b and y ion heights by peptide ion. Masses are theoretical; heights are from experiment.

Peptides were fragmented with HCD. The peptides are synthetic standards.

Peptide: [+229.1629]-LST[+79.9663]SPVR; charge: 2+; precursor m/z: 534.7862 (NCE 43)
    moz 175.119 abundance 100 ann y(1)
    moz 274.187 abundance 2 ann y(2)
    moz 343.254 abundance 34 ann b(1)
    moz 371.240 abundance 16 ann y(3)
    moz 430.286 abundance 9 ann b(2)
    moz 458.272 abundance 18 ann y(4)

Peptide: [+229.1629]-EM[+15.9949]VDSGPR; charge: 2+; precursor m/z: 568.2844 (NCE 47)
    moz 175.119 abundance 18 ann y(1)
    moz 272.172 abundance 5 ann y(2)
    moz 329.193 abundance 9 ann y(3)
    moz 359.213 abundance 22 ann b(1)
    moz 416.225 abundance 100 ann y(4)
    moz 506.248 abundance 3 ann b(2)
    moz 531.252 abundance 3 ann y(5)
    moz 630.321 abundance 5 ann y(6)
    moz 720.344 abundance 2 ann b(4)

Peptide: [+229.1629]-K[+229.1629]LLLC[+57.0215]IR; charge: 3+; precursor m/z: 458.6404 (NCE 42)
    moz 175.119 abundance 74 ann y(1)
    moz 288.203 abundance 11 ann y(2)
    moz 294.218 abundance 36 ann b(1)^2+
    moz 350.760 abundance 60 ann b(2)^2+
    moz 407.302 abundance 100 ann b(3)^2+
    moz 448.234 abundance 10 ann y(3)
    moz 463.844 abundance 40 ann b(4)^2+
    moz 543.859 abundance 9 ann b(5)^2+
    moz 561.318 abundance 13 ann y(4)
    moz 587.428 abundance 4 ann b(1)
    moz 674.402 abundance 10 ann y(5)
    moz 700.512 abundance 2 ann b(2)
    moz 787.486 abundance 11 ann y(6)
    moz 813.596 abundance 3 ann b(3)
    moz 926.680 abundance 1 ann b(4)

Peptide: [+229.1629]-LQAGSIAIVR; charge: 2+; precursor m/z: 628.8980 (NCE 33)
    moz 175.119 abundance 100 ann y(1)
    moz 274.187 abundance 7 ann y(2)
    moz 343.254 abundance 79 ann b(1)
    moz 387.271 abundance 5 ann y(3)
    moz 458.309 abundance 10 ann y(4)
    moz 471.313 abundance 40 ann b(2)
    moz 542.350 abundance 16 ann b(3)
    moz 571.393 abundance 5 ann y(5)
    moz 599.371 abundance 6 ann b(4)
    moz 658.425 abundance 5 ann y(6)
    moz 686.403 abundance 34 ann b(5)
    moz 715.446 abundance 33 ann y(7)
    moz 786.483 abundance 50 ann y(8)
    moz 799.488 abundance 31 ann b(6)
    moz 870.525 abundance 89 ann b(7)
    moz 914.542 abundance 91 ann y(9)
    moz 983.609 abundance 58 ann b(8)
    moz 1082.677 abundance 33 ann b(9)

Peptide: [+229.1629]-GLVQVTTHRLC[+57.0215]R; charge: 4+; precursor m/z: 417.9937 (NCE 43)
    moz 175.119 abundance 26 ann y(1)
    moz 287.192 abundance 69 ann b(1)
    moz 335.150 abundance 5 ann y(2)
    moz 371.200 abundance 8 ann y(5)^2+
    moz 400.276 abundance 100 ann b(2)
    moz 421.724 abundance 9 ann y(6)^2+
    moz 448.234 abundance 13 ann y(3)
    moz 472.248 abundance 15 ann y(7)^2+
    moz 499.344 abundance 33 ann b(3)
    moz 521.782 abundance 8 ann y(8)^2+
    moz 585.812 abundance 2 ann y(9)^2+
    moz 627.403 abundance 8 ann b(4)

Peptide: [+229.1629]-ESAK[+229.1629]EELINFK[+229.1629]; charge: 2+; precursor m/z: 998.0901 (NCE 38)
    moz 359.213 abundance 39 ann b(1)
    moz 376.276 abundance 89 ann y(1)
    moz 446.245 abundance 28 ann b(2)
    moz 517.282 abundance 23 ann b(3)
    moz 523.344 abundance 69 ann y(2)
    moz 566.816 abundance 28 ann b(6)^2+
    moz 623.358 abundance 28 ann b(7)^2+
    moz 637.387 abundance 100 ann y(3)
    moz 679.900 abundance 11 ann b(8)^2+
    moz 736.922 abundance 38 ann b(9)^2+
    moz 739.953 abundance 11 ann y(8)^2+
    moz 750.471 abundance 41 ann y(4)
    moz 775.471 abundance 13 ann y(9)^2+
    moz 818.987 abundance 30 ann y(10)^2+
    moz 863.555 abundance 29 ann y(5)
    moz 874.540 abundance 46 ann b(4)
    moz 992.598 abundance 20 ann y(6)
    moz 1003.582 abundance 46 ann b(5)
    moz 1121.640 abundance 17 ann y(7)
    moz 1132.625 abundance 80 ann b(6)
    moz 1245.709 abundance 71 ann b(7)
    moz 1358.793 abundance 33 ann b(8)
    moz 1472.836 abundance 27 ann b(9)
    moz 1478.898 abundance 8 ann y(8)
    moz 1619.905 abundance 10 ann b(10)

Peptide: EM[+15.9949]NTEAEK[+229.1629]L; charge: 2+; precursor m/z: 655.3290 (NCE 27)
    moz 277.085 abundance 20 ann b(2)
    moz 489.360 abundance 47 ann y(2)
    moz 492.176 abundance 12 ann b(4)
    moz 589.782 abundance 25 ann b(8)^2+
    moz 618.402 abundance 58 ann y(3)
    moz 689.440 abundance 100 ann y(4)
    moz 818.482 abundance 46 ann y(5)
    moz 919.530 abundance 23 ann y(6)
    moz 1033.573 abundance 28 ann y(7)

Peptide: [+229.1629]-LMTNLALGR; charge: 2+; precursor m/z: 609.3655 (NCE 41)
    moz 175.119 abundance 59 ann y(1)
    moz 232.140 abundance 14 ann y(2)
    moz 343.254 abundance 41 ann b(1)
    moz 345.224 abundance 9 ann y(3)
    moz 416.262 abundance 12 ann y(4)
    moz 474.295 abundance 27 ann b(2)
    moz 529.346 abundance 9 ann y(5)
    moz 575.342 abundance 20 ann b(3)
    moz 643.389 abundance 10 ann y(6)
    moz 689.385 abundance 100 ann b(4)
    moz 744.436 abundance 15 ann y(7)
    moz 802.469 abundance 41 ann b(5)
    moz 873.507 abundance 32 ann b(6)
    moz 875.477 abundance 31 ann y(8)
    moz 986.591 abundance 4 ann b(7)

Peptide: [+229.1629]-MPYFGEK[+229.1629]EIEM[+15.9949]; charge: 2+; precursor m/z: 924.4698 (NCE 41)
    moz 166.053 abundance 4 ann y(1)
    moz 361.211 abundance 100 ann b(1)
    moz 458.263 abundance 9 ann b(2)
    moz 540.776 abundance 4 ann y(7)^2+
    moz 621.327 abundance 16 ann b(3)
    moz 656.362 abundance 6 ann b(7)^2+
    moz 720.883 abundance 23 ann b(8)^2+
    moz 768.395 abundance 12 ann b(4)
    moz 777.426 abundance 7 ann b(9)^2+
    moz 825.417 abundance 8 ann b(5)
    moz 841.947 abundance 3 ann b(10)^2+
    moz 954.459 abundance 13 ann b(6)
    moz 1080.544 abundance 42 ann y(7)
    moz 1440.760 abundance 2 ann b(8)

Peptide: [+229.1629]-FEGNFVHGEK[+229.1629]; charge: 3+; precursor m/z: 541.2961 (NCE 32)
    moz 350.203 abundance 88 ann y(4)^2+
    moz 376.276 abundance 13 ann y(1)
    moz 377.239 abundance 2 ann b(1)
    moz 399.737 abundance 5 ann y(5)^2+
    moz 473.271 abundance 1 ann y(6)^2+
    moz 505.318 abundance 15 ann y(2)
    moz 530.774 abundance 15 ann b(7)^2+
    moz 558.804 abundance 2 ann y(8)^2+
    moz 559.285 abundance 6 ann b(8)^2+
    moz 562.340 abundance 100 ann y(3)
    moz 623.325 abundance 1 ann y(9)^2+
    moz 623.806 abundance 4 ann b(9)^2+
    moz 677.346 abundance 51 ann b(4)
    moz 699.399 abundance 60 ann y(4)
    moz 798.467 abundance 4 ann y(5)
    moz 824.414 abundance 66 ann b(5)
    moz 923.482 abundance 55 ann b(6)